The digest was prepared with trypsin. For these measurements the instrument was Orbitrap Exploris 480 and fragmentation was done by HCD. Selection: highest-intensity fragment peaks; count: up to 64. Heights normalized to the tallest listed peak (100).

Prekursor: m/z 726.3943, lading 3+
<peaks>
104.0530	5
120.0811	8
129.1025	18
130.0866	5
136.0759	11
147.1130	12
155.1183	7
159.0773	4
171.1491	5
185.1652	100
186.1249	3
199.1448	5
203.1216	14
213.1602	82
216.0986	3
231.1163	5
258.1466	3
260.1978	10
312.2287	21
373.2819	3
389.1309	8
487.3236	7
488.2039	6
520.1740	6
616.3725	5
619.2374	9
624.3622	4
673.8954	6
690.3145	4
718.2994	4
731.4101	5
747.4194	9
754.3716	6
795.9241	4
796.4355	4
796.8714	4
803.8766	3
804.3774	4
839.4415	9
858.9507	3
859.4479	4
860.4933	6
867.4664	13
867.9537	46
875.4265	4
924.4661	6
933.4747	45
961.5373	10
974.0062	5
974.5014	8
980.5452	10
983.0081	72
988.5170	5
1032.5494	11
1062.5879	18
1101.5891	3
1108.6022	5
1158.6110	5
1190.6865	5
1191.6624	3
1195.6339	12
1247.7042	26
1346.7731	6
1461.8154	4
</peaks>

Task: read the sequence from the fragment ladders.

Precursor neutral mass is 2176.161 Da (m/z 726.3943, charge state 3+).

The y ions, taken from the C-terminus, build up from water plus a proton (19.018):
y1 147.1130: +128.0952 = K
y2 260.1978: +113.0848 = L/I
y3 373.2819: +113.0841 = L/I
y4 487.3236: +114.0417 = N
y5 616.3725: +129.0489 = E
y7 860.4933: +244.1208 = tentatively F + P, or L/I + M, order unknown
y8 961.5373: +101.0440 = T
y9 1062.5879: +101.0506 = T
y10 1190.6865: +128.0986 = K
y11 1247.7042: +57.0177 = G
y12 1346.7731: +99.0689 = V
y13 1461.8154: +115.0423 = D
Last y -> MH+ (whole peptide): 715.35 = an open gap

b series from the N-terminal end, starting value H+ (1.007):
b2 213.1602: +212.1529 = tentatively L/I + V, order unknown
b3 312.2287: +99.0685 = V

Across the two ladders, b 312.2287 to the complement of y 1461.8154: 404.13 = an open gap

What the steps support is [gap 212.1529]V[gap 404.13]DVGKTT[gap 244.1208]ENLLK; they leave the rest open. Leu and Ile weigh the same, so both are written L.

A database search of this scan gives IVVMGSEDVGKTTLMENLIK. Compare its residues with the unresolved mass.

212.1529 Da is IV, whose residues add up to 212.152.
404.13 Da is MGSE, whose residues add up to 404.137.
244.1208 Da is LM, whose residues add up to 244.125.
The whole peptide comes to 2176.148 Da, against 2176.161 measured.

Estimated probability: 99%
Matched peaks: {"185.1652": "a2", "213.1602": "b2", "983.0081": "y18++", "867.9537": "y16++", "933.4747": "y17++", "1247.7042": "y11", "312.2287": "b3", "1062.5879": "y9", "129.1025": "y1-H2O", "203.1216": "VM-CO internal", "147.1130": "y1", "1032.5494": "y19++", "260.1978": "y2", "961.5373": "y8", "839.4415": "y15++", "974.5014": "y18-NH3++", "389.1309": "GSED internal", "487.3236": "y4", "860.4933": "y7", "1346.7731": "y12", "924.4661": "y17-H2O++", "673.8954": "y12++", "104.0530": "M immonium", "1190.6865": "y10", "231.1163": "VM internal", "974.0062": "y18-H2O++", "731.4101": "y13++", "171.1491": "VV-CO internal", "199.1448": "VV internal", "616.3725": "y5", "130.0866": "y1-NH3", "859.4479": "y16-NH3++", "1461.8154": "y13", "624.3622": "y11++", "795.9241": "y14++", "186.1249": "GK internal", "373.2819": "y3", "858.9507": "y16-H2O++"}